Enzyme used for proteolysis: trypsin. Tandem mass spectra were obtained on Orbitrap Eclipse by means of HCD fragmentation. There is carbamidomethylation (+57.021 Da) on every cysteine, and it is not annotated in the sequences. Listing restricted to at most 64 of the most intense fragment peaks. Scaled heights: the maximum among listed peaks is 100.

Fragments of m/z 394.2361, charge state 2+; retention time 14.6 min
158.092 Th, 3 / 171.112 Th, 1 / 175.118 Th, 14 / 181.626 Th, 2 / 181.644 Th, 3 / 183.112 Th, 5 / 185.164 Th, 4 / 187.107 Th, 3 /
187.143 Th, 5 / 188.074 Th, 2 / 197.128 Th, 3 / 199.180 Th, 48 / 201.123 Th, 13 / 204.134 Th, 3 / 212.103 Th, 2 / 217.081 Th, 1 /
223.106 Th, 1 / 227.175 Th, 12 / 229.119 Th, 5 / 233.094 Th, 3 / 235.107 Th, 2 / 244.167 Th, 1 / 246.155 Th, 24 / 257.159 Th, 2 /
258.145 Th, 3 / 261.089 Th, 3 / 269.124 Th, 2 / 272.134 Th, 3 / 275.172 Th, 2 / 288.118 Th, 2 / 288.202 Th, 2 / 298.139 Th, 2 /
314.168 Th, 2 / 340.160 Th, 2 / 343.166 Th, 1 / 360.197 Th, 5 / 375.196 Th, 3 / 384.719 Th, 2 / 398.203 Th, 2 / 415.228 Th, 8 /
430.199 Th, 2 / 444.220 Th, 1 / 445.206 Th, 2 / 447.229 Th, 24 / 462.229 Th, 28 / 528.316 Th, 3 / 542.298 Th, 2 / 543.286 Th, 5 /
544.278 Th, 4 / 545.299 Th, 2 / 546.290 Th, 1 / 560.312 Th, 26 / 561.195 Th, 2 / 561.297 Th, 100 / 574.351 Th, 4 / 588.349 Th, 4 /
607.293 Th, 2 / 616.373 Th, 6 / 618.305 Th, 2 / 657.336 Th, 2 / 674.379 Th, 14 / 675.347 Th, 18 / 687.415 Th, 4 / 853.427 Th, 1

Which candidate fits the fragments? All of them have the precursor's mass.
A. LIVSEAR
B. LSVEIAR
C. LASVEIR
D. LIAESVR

A, sequence LIVSEAR.

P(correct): 99%
Marked peaks: 175.118 -> y1, 246.155 -> y2, 375.196 -> y3, 462.229 -> y4, 561.297 -> y5, 674.379 -> y6, 227.175 -> b2, 158.092 -> y1-NH3, 444.220 -> y4-H2O, 445.206 -> y4-NH3, 223.106 -> y4-NH3(2+), 543.286 -> y5-H2O, 199.180 -> a2, 187.107 -> int(VS), 217.081 -> int(SE), 288.118 -> int(SEA)